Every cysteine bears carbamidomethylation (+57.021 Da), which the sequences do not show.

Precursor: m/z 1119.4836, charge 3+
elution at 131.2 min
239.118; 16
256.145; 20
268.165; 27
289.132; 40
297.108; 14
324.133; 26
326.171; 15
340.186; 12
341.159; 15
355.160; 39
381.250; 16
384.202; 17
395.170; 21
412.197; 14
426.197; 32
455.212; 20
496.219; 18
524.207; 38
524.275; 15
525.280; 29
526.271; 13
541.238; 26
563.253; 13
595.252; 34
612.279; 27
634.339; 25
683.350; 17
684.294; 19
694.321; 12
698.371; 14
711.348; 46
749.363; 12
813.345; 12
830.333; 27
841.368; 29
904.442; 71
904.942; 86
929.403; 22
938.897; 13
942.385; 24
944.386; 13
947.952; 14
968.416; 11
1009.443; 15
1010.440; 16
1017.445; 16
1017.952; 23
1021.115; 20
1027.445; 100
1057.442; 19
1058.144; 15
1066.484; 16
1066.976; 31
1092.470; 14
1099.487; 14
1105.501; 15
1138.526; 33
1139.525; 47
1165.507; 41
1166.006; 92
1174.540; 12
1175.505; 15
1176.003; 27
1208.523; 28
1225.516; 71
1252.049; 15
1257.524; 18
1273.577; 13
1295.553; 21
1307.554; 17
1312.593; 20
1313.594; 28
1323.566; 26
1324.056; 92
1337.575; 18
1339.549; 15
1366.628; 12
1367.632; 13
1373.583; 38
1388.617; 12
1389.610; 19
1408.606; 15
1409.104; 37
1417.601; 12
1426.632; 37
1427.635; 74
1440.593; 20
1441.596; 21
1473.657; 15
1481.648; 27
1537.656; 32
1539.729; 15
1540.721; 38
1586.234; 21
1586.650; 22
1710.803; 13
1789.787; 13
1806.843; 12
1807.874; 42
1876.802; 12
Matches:
1) WPGAEAVGSGDPLEDFCKTNPADEECKVYD (secure, 99%)
Modified residues: only the fixed ones
Chemical formula: C144H210N36O53S2
Monoisotopic mass: 3355.4285 Da
Precursor error: +0.1 ppm
Explained intensity: 37%
Cleavages seen: 16 of 29
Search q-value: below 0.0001
Neutral mass: 3355.429 Da
Residues whose order the peaks leave open: W1-G3, G8-D11, P12-E14, F16-K18, P21-D23, K27-V28, Y29-D30
Peak identities:
* 1027.445 = b11
* 1166.006 = y19++ isotope
* 1225.516 = y10
* 711.348 = b7
* 1165.507 = y19++
* 355.160 = int PGAE
* 1409.104 = y25++ isotope
* 426.197 = int PGAEA
* 1066.976 = b20++ isotope
* 612.279 = b6
* 1481.648 = b15
* 1323.566 = y23++
* 541.238 = b5
* 942.385 = y7
* 929.403 = y15-H2O++
* 1441.596 = y12 isotope
* 1440.593 = y12
* 455.212 = int DPLE
* 256.145 = a2
* 684.294 = y5
* 683.350 = a7
* 384.202 = a4
* 1066.484 = b20++
* 524.275 = y4
* 1408.606 = y25++
* 341.159 = b3
* 326.171 = int DPL
* 1339.549 = y11
* 1009.443 = b19++
* 297.108 = y2
* 412.197 = b4
* 1367.632 = b14 isotope
* 1366.628 = b14
* 813.345 = y6
* 340.186 = int PLE
Probably mixed in: LTESPGLINSSPYEDGWMIK [z=2] - y5 634.339, b7 698.371, y6 749.363, y9 1138.526, y11 1312.593, y12 1426.632

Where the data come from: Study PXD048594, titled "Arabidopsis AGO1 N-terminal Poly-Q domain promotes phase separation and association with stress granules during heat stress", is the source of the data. The biological material was derived from Arabidopsis thaliana. Experimental condition: material: seedlings, GFP immunoprecipitate. Proteolysis: trypsin. The mass spectrometer used for acquisition was Q Exactive Plus.